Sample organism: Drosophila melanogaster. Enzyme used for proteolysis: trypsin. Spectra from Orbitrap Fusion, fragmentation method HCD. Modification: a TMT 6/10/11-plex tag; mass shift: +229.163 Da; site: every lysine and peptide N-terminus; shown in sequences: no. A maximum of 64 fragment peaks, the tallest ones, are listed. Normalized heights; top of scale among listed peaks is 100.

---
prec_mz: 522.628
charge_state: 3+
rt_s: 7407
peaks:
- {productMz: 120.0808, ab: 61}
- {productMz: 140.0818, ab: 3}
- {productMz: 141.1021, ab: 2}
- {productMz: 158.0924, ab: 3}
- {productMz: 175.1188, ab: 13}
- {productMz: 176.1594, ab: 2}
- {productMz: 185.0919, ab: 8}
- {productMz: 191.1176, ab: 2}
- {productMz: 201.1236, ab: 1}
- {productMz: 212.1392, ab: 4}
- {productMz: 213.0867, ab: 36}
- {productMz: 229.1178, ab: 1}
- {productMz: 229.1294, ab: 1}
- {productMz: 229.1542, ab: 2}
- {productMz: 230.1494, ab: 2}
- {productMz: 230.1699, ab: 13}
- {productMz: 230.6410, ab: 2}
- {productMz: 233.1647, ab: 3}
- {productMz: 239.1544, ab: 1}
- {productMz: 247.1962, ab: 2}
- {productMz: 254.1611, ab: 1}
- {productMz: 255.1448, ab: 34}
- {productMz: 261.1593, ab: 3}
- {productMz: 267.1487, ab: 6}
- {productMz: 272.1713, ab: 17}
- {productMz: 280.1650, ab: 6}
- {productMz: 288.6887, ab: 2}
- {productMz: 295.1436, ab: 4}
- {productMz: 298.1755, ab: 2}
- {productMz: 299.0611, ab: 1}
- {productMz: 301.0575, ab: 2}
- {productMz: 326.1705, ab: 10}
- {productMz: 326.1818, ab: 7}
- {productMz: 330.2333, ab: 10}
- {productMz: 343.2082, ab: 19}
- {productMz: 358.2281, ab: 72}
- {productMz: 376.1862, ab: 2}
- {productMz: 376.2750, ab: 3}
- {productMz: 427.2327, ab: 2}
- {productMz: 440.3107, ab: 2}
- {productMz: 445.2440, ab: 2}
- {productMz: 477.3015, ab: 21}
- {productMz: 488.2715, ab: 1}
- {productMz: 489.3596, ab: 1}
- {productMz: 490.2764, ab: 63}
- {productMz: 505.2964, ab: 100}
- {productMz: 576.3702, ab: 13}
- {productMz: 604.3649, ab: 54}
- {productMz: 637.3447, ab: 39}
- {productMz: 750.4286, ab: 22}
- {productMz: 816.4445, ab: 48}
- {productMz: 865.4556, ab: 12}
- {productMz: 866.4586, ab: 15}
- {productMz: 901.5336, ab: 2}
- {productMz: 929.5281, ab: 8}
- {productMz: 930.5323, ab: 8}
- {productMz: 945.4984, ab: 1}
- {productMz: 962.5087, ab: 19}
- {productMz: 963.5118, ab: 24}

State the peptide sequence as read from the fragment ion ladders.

Precursor m/z 522.628, charge 3+, neutral mass 1564.862 Da.

With water plus a proton (19.018) as the starting point, the y ladder from the C-terminus reads:
y1 175.1188: +156.1010 = R
y2 272.1713: +97.0525 = P
y3 343.2082: +71.0369 = A
y4 490.2764: +147.0682 = F
y5 637.3447: +147.0683 = F
y6 750.4286: +113.0839 = L/I
y7 865.4556: +115.0270 = D
y8 962.5087: +97.0531 = P
MH+ exceeds the last y ion by 603.36, corresponding to a gap that this step does not resolve

The b-ion series, read from the N-terminus, with a start of 1.007 (one proton):
b1 358.2281: +357.2208 = Q with the terminal +229.16
b2 505.2964: +147.0683 = F
b3 604.3649: +99.0685 = V
b5 816.4445: +212.0796 = perhaps D + P (order unknown)
b6 929.5281: +113.0836 = L/I

Matched to QFVPDLFFAPR, 1564.860 Da calc. The masses do not tell L from I, so that choice is not read from the ladders.

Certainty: 99%
Peak labels: 175.12 [y1]; 272.17 [y2]; 343.21 [y3]; 490.28 [y4]; 637.34 [y5]; 750.43 [y6]; 865.46 [y7]; 962.51 [y8]; 358.23 [b1]; 505.30 [b2]; 604.36 [b3]; 816.44 [b5]; 929.53 [b6]; 158.09 [y1-NH3]; 254.16 [y2-H2O]; 255.14 [y2-NH3]; 326.18 [y3-NH3]; 488.27 [b2-NH3]; 330.23 [a1]; 477.30 [a2]; 576.37 [a3]; 901.53 [a6]; 185.09 [int PD-CO]; 201.12 [int DL-CO]; 213.09 [int PD]; 229.12 [int DL]; 233.16 [int LF-CO]; 261.16 [int LF]; 267.15 [int FF-CO]; 295.14 [int FF]; 326.17 [int PDL]; 376.19 [int DLF]; 120.08 [imm F]; 230.17 [cleaved tag]; 930.53 [b6 iso1]